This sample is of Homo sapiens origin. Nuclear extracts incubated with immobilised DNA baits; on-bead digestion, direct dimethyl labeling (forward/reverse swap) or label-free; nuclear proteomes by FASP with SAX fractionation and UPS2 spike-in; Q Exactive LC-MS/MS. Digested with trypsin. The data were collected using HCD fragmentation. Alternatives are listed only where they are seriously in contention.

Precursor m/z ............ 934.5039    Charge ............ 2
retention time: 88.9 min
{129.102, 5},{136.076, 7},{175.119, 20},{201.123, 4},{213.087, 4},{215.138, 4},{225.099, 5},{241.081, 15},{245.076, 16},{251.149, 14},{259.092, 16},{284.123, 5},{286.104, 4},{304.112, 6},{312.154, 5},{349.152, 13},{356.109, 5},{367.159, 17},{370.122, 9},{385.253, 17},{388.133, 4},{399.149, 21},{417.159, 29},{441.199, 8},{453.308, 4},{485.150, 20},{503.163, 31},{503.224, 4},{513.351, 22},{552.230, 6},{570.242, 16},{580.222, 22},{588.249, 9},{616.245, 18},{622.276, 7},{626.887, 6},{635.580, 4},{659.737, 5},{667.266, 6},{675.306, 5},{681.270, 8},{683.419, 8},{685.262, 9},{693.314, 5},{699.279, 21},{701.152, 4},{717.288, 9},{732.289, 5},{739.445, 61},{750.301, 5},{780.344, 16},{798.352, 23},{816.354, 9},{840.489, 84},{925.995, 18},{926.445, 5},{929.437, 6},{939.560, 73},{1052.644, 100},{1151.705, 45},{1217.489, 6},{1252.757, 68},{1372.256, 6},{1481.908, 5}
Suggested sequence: EEEDITVLVTPEKPLR
Estimated confidence: 99%
Elemental formula: C82H138N20O29; Calculated monoisotopic mass: 1866.9939 Da; Source protein: Proline/serine-rich coiled-coil protein 1 (PSRC1, Q6PGN9); Location: 28-43; Protein's organism: Homo sapiens; Measured neutral mass: 1866.993 Da; Stretches of unproven order: P11-E12, P14-L15
Interpreted peaks:
175.119  y1
201.123  internal-TV
215.138  internal-IT
241.081  b2-H2O
245.076  internal-ED
259.092  b2
370.122  b3-H2O
385.253  y3
388.133  b3
485.150  b4-H2O
503.163  b4
513.351  y4
588.249  a5
616.245  b5
626.887  y11(2+)
683.419  y12(2+)
699.279  b6-H2O
717.288  b6
739.445  y6
798.352  b7-H2O
816.354  b7
840.489  y7
925.995  p-NH3(2+)
929.437  b8
939.560  y8
1052.644  y9
1151.705  y10
1252.757  y11